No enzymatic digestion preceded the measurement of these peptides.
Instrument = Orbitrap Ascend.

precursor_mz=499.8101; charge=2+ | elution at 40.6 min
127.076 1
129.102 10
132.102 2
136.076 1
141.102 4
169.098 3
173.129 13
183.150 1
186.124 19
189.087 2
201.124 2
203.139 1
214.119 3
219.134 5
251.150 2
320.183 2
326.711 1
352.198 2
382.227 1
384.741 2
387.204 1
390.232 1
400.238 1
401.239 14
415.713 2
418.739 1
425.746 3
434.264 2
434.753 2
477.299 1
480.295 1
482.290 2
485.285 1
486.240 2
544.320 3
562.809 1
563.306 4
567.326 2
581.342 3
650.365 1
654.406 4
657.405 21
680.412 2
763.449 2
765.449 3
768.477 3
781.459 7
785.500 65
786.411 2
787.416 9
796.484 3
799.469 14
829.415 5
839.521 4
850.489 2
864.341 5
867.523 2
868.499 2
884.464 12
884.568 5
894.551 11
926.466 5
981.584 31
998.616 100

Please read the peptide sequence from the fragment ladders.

For the precursor at m/z 499.8101 in charge state 2+, the neutral mass is 997.606 Da.

y ladder as read from the C-terminus, with water plus a proton (19.018) as the base:
y1 132.102: +113.084 = L/I
y2 203.139: +71.037 = A
y(n) 544.320: +341.181 = an open gap
y(n) 657.405: +113.085 = L/I
y(n) 785.500: +128.095 = K
y(n) 884.568: +99.068 = V
Going from the last y ion to the whole peptide (MH+): 114.04 = N

b ions, from the N-terminus, starting at a proton (1.007):
b2 214.119: +213.112 = maybe G + R, or N + V; order not shown
b(n) 796.484: +582.365 = an open gap
b(n) 867.523: +71.039 = A
What remains between the final b ion and the whole peptide (MH+, less water)? 113.08 = L/I

These singly charged ions give only part of the sequence: NVKL(341.181 Da)AL. Each L may be isoleucine.

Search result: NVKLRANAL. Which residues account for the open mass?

The gap of 341.181 is RAN, calculated 341.181.
Calculated mass 997.603 Da; observed 997.606 Da.

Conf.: confident, 99%
Annotated peaks: 132.102 y1; 186.124 a2; 203.139 y2; 214.119 b2; 384.741 y7-NH3²⁺; 390.232 b7-NH3²⁺; 425.746 b8-NH3²⁺; 434.264 b8²⁺; 544.320 y5; 657.405 y6; 768.477 y7-NH3; 785.500 y7; 796.484 b7; 839.521 a8; 850.489 b8-NH3; 867.523 b8; 884.568 y8; 998.616 p